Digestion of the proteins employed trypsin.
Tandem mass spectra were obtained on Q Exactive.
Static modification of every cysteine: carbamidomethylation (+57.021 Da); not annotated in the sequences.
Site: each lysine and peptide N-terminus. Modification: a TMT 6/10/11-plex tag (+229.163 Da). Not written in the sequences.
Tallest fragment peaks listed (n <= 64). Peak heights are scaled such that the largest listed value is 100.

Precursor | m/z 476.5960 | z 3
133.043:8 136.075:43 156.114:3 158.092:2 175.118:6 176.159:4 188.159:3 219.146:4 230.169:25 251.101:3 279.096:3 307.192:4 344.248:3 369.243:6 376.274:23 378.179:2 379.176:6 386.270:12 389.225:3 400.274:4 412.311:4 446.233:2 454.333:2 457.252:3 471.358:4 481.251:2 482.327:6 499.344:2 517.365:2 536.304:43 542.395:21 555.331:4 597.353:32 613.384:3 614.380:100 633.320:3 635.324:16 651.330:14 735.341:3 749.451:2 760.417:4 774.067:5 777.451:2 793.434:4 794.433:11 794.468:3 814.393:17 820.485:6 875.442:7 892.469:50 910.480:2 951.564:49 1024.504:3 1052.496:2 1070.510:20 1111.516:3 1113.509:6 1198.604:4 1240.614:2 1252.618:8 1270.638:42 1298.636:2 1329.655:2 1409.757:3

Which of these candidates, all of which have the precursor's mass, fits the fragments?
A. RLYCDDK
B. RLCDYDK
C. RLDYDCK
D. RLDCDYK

Selected: C, RLDYDCK. Matches among the b and y ions: 3 for A, 3 for B, 9 for C and 5 for D.

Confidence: confident, 99%
Peaks accounted for: imm C(cam) (133.043); imm Y (136.075); intact tag (230.169); internal DY-CO (251.101); internal DY (279.096); y1+ (376.274); b1+ (386.270); b4++ (389.225); a2+ (471.358); b2-NH3+ (482.327); y2+ (536.304); b3-NH3+ (597.353); b3+ (614.380); y3-H2O+ (633.320); y3+ (651.330); b4-NH3+ (760.417); y4+ (814.393); b5-NH3+ (875.442); b5+ (892.469); a6+ (1024.504); b6+ (1052.496)